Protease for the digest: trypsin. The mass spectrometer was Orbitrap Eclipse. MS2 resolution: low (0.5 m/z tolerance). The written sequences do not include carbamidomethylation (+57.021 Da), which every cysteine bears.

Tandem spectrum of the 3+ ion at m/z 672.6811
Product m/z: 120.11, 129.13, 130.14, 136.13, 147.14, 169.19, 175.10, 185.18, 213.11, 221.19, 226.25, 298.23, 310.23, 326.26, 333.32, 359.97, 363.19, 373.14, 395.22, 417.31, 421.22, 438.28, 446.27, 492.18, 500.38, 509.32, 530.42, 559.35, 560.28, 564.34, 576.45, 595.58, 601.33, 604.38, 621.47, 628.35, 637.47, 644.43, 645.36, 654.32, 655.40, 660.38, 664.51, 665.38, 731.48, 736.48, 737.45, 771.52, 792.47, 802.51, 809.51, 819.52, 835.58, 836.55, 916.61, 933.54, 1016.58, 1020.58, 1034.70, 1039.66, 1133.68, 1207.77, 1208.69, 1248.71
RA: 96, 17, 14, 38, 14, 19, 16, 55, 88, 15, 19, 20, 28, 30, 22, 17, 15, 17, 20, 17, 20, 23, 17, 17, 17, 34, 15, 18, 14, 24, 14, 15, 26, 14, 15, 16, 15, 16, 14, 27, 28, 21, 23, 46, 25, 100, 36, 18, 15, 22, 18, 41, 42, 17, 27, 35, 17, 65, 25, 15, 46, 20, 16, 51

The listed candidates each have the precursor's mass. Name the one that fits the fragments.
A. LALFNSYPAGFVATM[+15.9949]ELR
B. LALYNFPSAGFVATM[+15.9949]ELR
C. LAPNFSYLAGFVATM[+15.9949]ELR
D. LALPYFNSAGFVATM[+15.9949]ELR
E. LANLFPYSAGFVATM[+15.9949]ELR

A
Tally of matched b and y ions: 17 for A, 14 for B, 13 for C, 15 for D and 15 for E.

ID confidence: 99%
Ion assignments:
y6: 736.48
imm F: 120.11
b2: 185.18
y5: 665.38
y7: 835.58
imm Y: 136.13
y6 M+1: 737.45
y16 2+: 916.61
b10: 1034.70
y4: 564.34
y5 2+: 333.32
y11: 1207.77
b3: 298.23
b5: 559.35
b7: 809.51
y3: 417.31
b10-H2O: 1016.58
y7 M+1: 836.55
y11 M+1: 1208.69
y1: 175.10
b6-H2O: 628.35
y9: 1039.66
b7-NH3: 792.47
y11 2+: 604.38